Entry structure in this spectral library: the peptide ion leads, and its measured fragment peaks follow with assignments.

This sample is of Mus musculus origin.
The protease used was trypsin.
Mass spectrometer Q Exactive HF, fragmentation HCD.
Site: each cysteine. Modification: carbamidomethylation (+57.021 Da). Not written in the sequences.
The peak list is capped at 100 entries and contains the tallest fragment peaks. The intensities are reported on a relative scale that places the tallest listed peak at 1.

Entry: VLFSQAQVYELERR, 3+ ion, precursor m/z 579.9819
(110.072 0.09)
(112.087 0.06) "imm R-NH3"
(115.087 0.04)
(120.081 0.95) "imm F"
(129.066 0.06)
(129.103 0.16)
(130.087 0.05)
(136.076 0.19) "imm Y"
(147.113 0.07)
(154.097 0.03)
(157.108 0.03) "y1-H2O"
(158.093 0.05) "y1-NH3"
(159.092 0.04)
(162.091 0.07)
(167.082 0.03)
(173.129 0.03)
(175.119 0.55) "y1"
(181.061 0.06)
(182.129 0.04)
(183.077 0.05)
(183.113 0.04)
(183.150 0.04)
(185.129 0.04)
(185.165 1.00) "a2"
(197.129 0.03)
(198.087 0.04) "SQ-H2O internal"
(199.072 0.03)
(199.181 0.12)
(200.103 0.14) "QA internal"
(200.139 0.03) "QV-CO internal"
(207.113 0.06) "FS-CO internal"
(213.160 0.30) "b2"
(216.098 0.21) "SQ internal"
(217.097 0.03) "FS-H2O internal"
(226.119 0.04)
(227.175 0.07)
(228.135 0.03) "QV internal"
(233.165 0.08) "LF-CO internal"
(235.108 0.06) "FS internal"
(235.119 0.04)
(235.145 0.03)
(261.160 0.04) "LF internal"
(269.125 0.03) "SQA-H2O internal"
(271.188 0.05)
(287.135 0.11) "SQA internal"
(293.113 0.04) "YE internal"
(299.171 0.03) "AQV internal"
(303.306 0.07)
(304.161 0.04)
(310.151 0.04)
(311.135 0.13)
(313.210 0.05) "y2-H2O"
(314.194 0.05) "y2-NH3"
(328.162 0.05) "QAQ internal"
(331.220 0.28) "y2"
(337.148 0.03)
(345.156 0.07) "FSQ-H2O internal"
(363.166 0.08) "FSQ internal"
(410.204 0.03)
(415.194 0.06) "SQAQ internal"
(434.204 0.11) "FSQA internal"
(451.230 0.03)
(514.272 0.07)
(556.321 0.10) "y4-NH3"
(560.315 0.04)
(562.264 0.04)
(573.348 0.07) "y4"
(582.313 0.04) "y9++"
(582.814 0.05)
(637.829 0.06) "y10-NH3++"
(646.341 0.05) "y10++"
(685.362 0.10) "y5-NH3"
(689.859 0.17) "y11++"
(702.351 0.05)
(709.353 0.03)
(754.384 0.03) "y12-H2O++"
(754.888 0.06)
(763.393 0.45) "y12++"
(805.422 0.09)
(819.932 0.09) "y13++"
(823.433 0.03)
(833.430 0.06)
(848.428 0.25) "y6-NH3"
(865.453 0.12) "y6"
(901.454 0.03)
(904.490 0.05)
(918.467 0.05)
(932.496 0.08)
(947.495 0.14) "y7-NH3"
(964.520 0.03) "y7"
(1007.512 0.04)
(1058.531 0.03)
(1059.527 0.04)
(1075.553 0.08) "y8-NH3"
(1092.578 0.08) "y8"
(1103.587 0.04)
(1146.589 0.11) "y9-NH3"
(1163.612 0.05) "y9"
(1334.642 0.03)
(1369.670 0.07)
ID confidence: confident, 99%

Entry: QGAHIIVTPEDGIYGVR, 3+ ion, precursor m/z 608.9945
(110.072 0.54) "imm H"
(115.087 0.18)
(116.071 0.08)
(116.328 0.08)
(120.081 0.43)
(127.781 0.07)
(129.066 0.09) "GA internal"
(129.102 0.68)
(130.050 0.08)
(130.087 0.20)
(132.354 0.09)
(136.076 0.47) "imm Y"
(139.087 0.08)
(143.118 0.09) "GI-CO internal"
(147.113 0.16)
(155.082 0.15)
(158.093 0.12) "a2"
(159.092 0.11)
(167.082 0.20)
(171.113 0.15) "GI internal"
(173.129 0.23) "VT-CO internal"
(175.119 0.62) "y1"
(181.061 0.08)
(181.098 0.11) "TP-H2O internal"
(184.109 0.09)
(197.129 0.16)
(199.108 0.48) "TP internal"
(199.181 0.20)
(201.124 0.28) "VT internal"
(209.781 0.16)
(209.788 0.15)
(214.101 0.09)
(215.139 0.10)
(217.134 0.09)
(221.092 0.10) "YG internal"
(223.156 0.10) "HI-CO internal"
(226.119 0.25)
(227.103 0.35) "PE internal"
(230.114 0.08)
(240.134 0.09)
(242.096 0.09)
(244.166 0.08)
(245.077 0.10) "ED internal"
(251.150 0.09) "HI internal"
(257.162 0.08) "y2-NH3"
(270.146 0.08)
(276.167 0.45)
(278.153 0.09)
(286.140 0.11) "DGI internal"
(303.302 0.09)
(303.313 0.12)
(314.182 0.11) "y3-NH3"
(321.366 0.08)
(331.209 0.25) "y3"
(341.183 0.08)
(342.130 0.34) "PED internal"
(349.162 0.18)
(355.071 0.25)
(376.173 0.33) "b4-H2O"
(377.157 0.49) "b4-NH3"
(394.183 0.18) "b4"
(399.153 0.08) "PEDG internal"
(409.193 0.08)
(461.259 0.11)
(462.247 0.27)
(477.247 0.20) "y4-NH3"
(479.273 0.21) "a5"
(489.258 0.25) "b5-H2O"
(490.240 0.43) "b5-NH3"
(494.273 0.75) "y4"
(507.269 0.48) "b5"
(597.348 0.08)
(602.343 0.15) "b6-H2O"
(603.327 0.30)
(603.421 0.07)
(607.357 0.08) "y5"
(620.352 0.23) "b6"
(642.664 0.07)
(664.379 1.00) "y6"
(702.396 0.11) "b7-NH3"
(706.336 0.16)
(719.422 0.14) "b7"
(724.339 0.10)
(734.421 0.45)
(762.464 0.09)
(779.407 0.81) "y7"
(784.446 0.08)
(785.433 0.10)
(802.459 0.10) "b8-H2O"
(807.385 0.19)
(820.470 0.12) "b8"
(892.896 0.07)
(908.450 0.45) "y8"
(959.532 0.33)
(972.902 0.08)
(987.482 0.10) "y9-H2O"
(1005.503 0.42) "y9"
(1131.566 0.38)
(1478.590 0.08)
(1632.784 0.09)
ID confidence: confident, 99%

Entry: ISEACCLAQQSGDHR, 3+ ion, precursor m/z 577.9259
(110.072 0.12) "imm H"
(111.056 0.02)
(115.087 0.04)
(116.017 0.04)
(120.081 0.06)
(129.066 0.04)
(129.102 0.08)
(130.087 0.05)
(133.043 0.22) "imm C(cam)"
(136.076 0.06)
(139.051 0.08)
(141.066 0.02)
(147.113 0.08)
(155.082 0.02)
(158.093 0.04) "y1-NH3"
(171.077 0.02)
(173.092 0.03)
(173.129 0.12) "a2"
(175.119 0.31) "y1"
(177.034 0.02)
(178.065 0.11)
(183.077 0.04)
(183.113 0.09) "b2-H2O"
(189.088 0.09) "SE-CO internal"
(191.118 0.06)
(199.072 0.04) "SE-H2O internal"
(199.181 0.02)
(200.103 0.04) "AQ internal"
(201.124 0.10) "b2"
(210.087 0.02)
(210.788 0.02)
(215.049 0.02)
(217.082 0.13) "SE internal"
(219.113 0.10)
(226.119 0.03)
(230.060 0.04)
(232.075 0.05) "AC internal"
(240.098 0.06)
(245.124 0.02)
(246.128 0.09) "CL-CO internal"
(262.140 0.15)
(270.108 0.03) "SEA-H2O internal"
(274.122 0.04) "CL internal"
(277.142 0.04)
(285.010 0.03)
(286.010 0.03)
(288.119 0.09) "SEA internal"
(289.162 0.03)
(294.167 0.07) "y2-H2O"
(301.097 0.08)
(303.312 0.03)
(304.043 0.03)
(305.146 0.02)
(312.156 0.05) "b3-H2O"
(312.178 1.00) "y2"
(320.163 0.02)
(321.069 0.06) "CC internal"
(343.107 0.08) "EAC-H2O internal"
(343.144 0.06)
(345.159 0.04) "CLA internal"
(355.070 0.02)
(360.134 0.02)
(361.119 0.03) "EAC internal"
(361.208 0.05)
(388.231 0.04)
(392.106 0.06) "ACC internal"
(412.129 0.03)
(414.179 0.03)
(430.141 0.02)
(434.152 0.07) "CCL internal"
(444.646 0.02)
(448.151 0.04) "SEAC internal"
(465.177 0.02)
(484.227 0.07) "y4"
(498.195 0.02)
(499.162 0.02)
(501.315 0.04)
(504.141 0.02)
(505.191 0.04) "ACCL internal"
(553.249 0.03) "y5-H2O"
(562.300 0.02)
(571.259 0.21) "y5"
(576.227 0.03)
(588.346 0.11)
(681.307 0.05) "y6-H2O"
(682.294 0.04) "y6-NH3"
(699.318 0.16) "y6"
(717.389 0.04)
(721.265 0.04) "b6"
(809.366 0.03) "y7-H2O"
(810.351 0.05) "y7-NH3"
(818.436 0.05)
(827.377 0.15) "y7"
(863.375 0.04)
(881.393 0.05) "y8-NH3"
(898.413 0.27) "y8"
(995.479 0.02)
(1011.498 0.07) "y9"
(1171.526 0.06) "y10"
(1615.106 0.02)
ID confidence: confident, 99%

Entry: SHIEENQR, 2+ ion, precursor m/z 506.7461
(110.072 0.39) "imm H"
(113.011 0.04)
(117.058 0.04)
(122.071 0.05)
(127.051 0.05)
(128.674 0.04)
(128.678 0.04)
(129.099 0.07)
(129.103 1.00)
(130.086 0.22)
(147.113 0.18)
(151.067 0.04)
(152.082 0.09)
(157.052 0.03)
(157.134 0.06)
(166.061 0.14)
(167.093 0.15)
(172.072 0.06)
(175.119 0.31) "y1"
(179.093 0.06)
(187.526 0.04)
(195.088 0.15)
(195.745 0.04)
(197.104 0.17) "a2"
(200.139 0.05)
(207.088 0.07) "b2-H2O"
(208.072 0.26)
(209.092 0.05)
(211.205 0.04)
(211.814 0.04)
(223.156 0.12)
(225.099 0.95) "b2"
(226.119 0.41)
(240.135 0.08)
(243.146 0.04)
(251.151 0.06)
(252.124 0.04)
(257.197 0.06)
(269.125 0.04)
(272.878 0.04)
(275.208 0.12)
(283.139 0.07)
(286.115 0.08)
(286.151 0.04) "y2-NH3"
(303.178 0.05) "y2"
(303.302 0.05)
(303.313 0.06)
(314.747 0.04)
(320.173 0.06) "b3-H2O"
(337.187 0.06)
(338.129 0.04)
(338.182 0.08) "b3"
(340.162 0.05)
(346.206 0.04)
(354.213 0.12)
(355.125 0.04)
(383.166 0.05)
(385.256 0.06)
(386.241 0.04)
(397.183 0.13)
(400.268 0.10)
(403.268 0.04)
(414.210 0.06)
(417.221 0.08) "y3"
(431.232 0.04)
(453.283 0.04)
(468.258 0.06)
(485.285 0.08)
(490.260 0.05)
(491.137 0.06)
(493.267 0.06)
(495.268 0.11)
(496.251 0.09)
(500.320 0.39)
(513.279 0.34)
(529.309 0.10)
(546.265 0.21) "y4"
(570.334 0.05)
(570.754 0.04)
(581.379 0.05)
(599.389 0.13)
(644.338 0.06)
(657.298 0.05) "y5-H2O"
(670.762 0.04)
(675.308 0.41) "y5"
(701.358 0.26)
(728.406 0.08)
(735.587 0.04)
(738.391 0.07)
(788.391 0.77) "y6"
(815.437 0.07)
(829.458 0.05)
(856.025 0.04)
(909.360 0.04)
(919.751 0.04)
(940.477 0.07)
ID confidence: confident, 99%

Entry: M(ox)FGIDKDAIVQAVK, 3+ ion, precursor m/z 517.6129
(110.072 0.11)
(120.081 0.35) "imm F"
(129.103 1.00) "y1-H2O"
(129.106 0.04)
(130.065 0.07)
(130.087 0.43) "y1-NH3"
(136.076 0.26)
(143.118 0.18)
(147.113 0.79) "y1"
(157.133 0.06)
(158.097 0.09)
(159.077 0.07)
(169.134 0.04)
(171.077 0.04)
(171.113 0.04)
(175.087 0.04)
(175.119 0.15)
(177.102 0.04)
(182.093 0.05)
(185.129 0.05)
(185.165 0.04)
(186.092 0.07)
(187.071 0.11)
(187.144 0.50)
(199.181 0.15)
(200.103 0.05)
(200.139 0.04)
(201.124 0.04)
(203.118 0.32)
(209.092 0.04)
(211.108 0.04)
(215.082 0.10)
(215.139 0.38)
(217.082 0.05)
(218.150 0.14)
(226.119 0.19)
(228.134 0.20)
(231.113 0.09) "b2-CH4SO"
(235.119 0.04)
(243.076 0.06)
(244.130 0.11)
(246.181 0.31) "y2"
(251.103 0.05)
(256.093 0.04)
(267.116 0.31) "a2"
(272.161 1.00)
(272.172 0.04)
(282.145 0.05)
(288.134 0.06) "b3-CH4SO"
(295.111 0.09) "b2"
(299.172 0.33) "VQA internal"
(300.155 0.21) "DAI internal"
(303.203 0.76)
(303.307 0.05)
(312.155 0.04)
(317.219 0.19) "y3"
(320.135 0.04)
(328.166 0.04)
(331.234 0.08)
(341.218 0.04) "IVQ internal"
(343.234 0.37)
(352.134 0.08) "b3"
(353.218 0.04)
(370.246 0.04)
(371.193 0.04)
(371.229 0.17)
(398.241 0.06) "VQAV internal"
(402.215 0.05)
(412.256 0.07) "AIVQ internal"
(416.287 0.10)
(419.241 0.21)
(421.725 0.03)
(427.267 0.09) "y4-H2O"
(428.251 0.15) "y4-NH3"
(430.194 0.06) "DKDA internal"
(443.193 0.11)
(445.278 0.14) "y4"
(473.310 0.09)
(483.293 0.04)
(499.325 0.05)
(529.263 0.05)
(544.346 0.36) "y5"
(580.243 0.04) "b5"
(598.319 0.04)
(600.300 0.04)
(613.321 0.16)
(621.371 0.09)
(657.430 0.09) "y6"
(668.304 0.04)
(714.309 0.04)
(728.468 0.15) "y7"
(742.370 0.10)
(757.350 0.06)
(807.475 0.10)
(830.405 0.05) "b8-CH4SO"
(843.495 0.12) "y8"
(889.432 0.05)
(894.404 0.05) "b8"
(946.454 0.14)
(1109.515 0.06)
ID confidence: confident, 99%